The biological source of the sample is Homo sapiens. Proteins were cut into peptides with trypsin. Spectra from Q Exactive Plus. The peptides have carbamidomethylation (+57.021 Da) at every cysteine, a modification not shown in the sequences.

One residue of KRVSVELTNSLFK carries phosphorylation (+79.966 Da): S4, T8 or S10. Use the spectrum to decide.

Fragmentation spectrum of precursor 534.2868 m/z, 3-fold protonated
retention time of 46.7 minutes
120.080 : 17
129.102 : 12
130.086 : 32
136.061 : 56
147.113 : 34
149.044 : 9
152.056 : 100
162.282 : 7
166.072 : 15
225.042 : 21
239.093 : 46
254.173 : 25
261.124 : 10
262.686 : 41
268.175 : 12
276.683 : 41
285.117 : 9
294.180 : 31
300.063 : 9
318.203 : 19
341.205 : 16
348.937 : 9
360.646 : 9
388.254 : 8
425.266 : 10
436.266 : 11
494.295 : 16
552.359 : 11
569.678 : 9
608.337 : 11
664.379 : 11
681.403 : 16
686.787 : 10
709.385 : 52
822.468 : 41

The modification must be on S4, not on T8, to fit y6 at 709.385 and y7 at 822.468. The assignment to S4 agrees with y4 at 494.295, y6 at 709.385 and y7 at 822.468, while the assignment to S10 does not. The position is S4, as in KRVS[Phospho]VELTNSLFK.

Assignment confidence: 99%
Ion assignments: 147.113 -> y1; 294.180 -> y2; 494.295 -> y4; 608.337 -> y5; 709.385 -> y6; 822.468 -> y7; 129.102 -> y1-18; 130.086 -> y1-17; 268.175 -> b2-17; 552.359 -> b5-98; 276.683 -> b5-98(2+); 681.403 -> b6-98; 341.205 -> b6-98(2+); 120.080 -> immonium F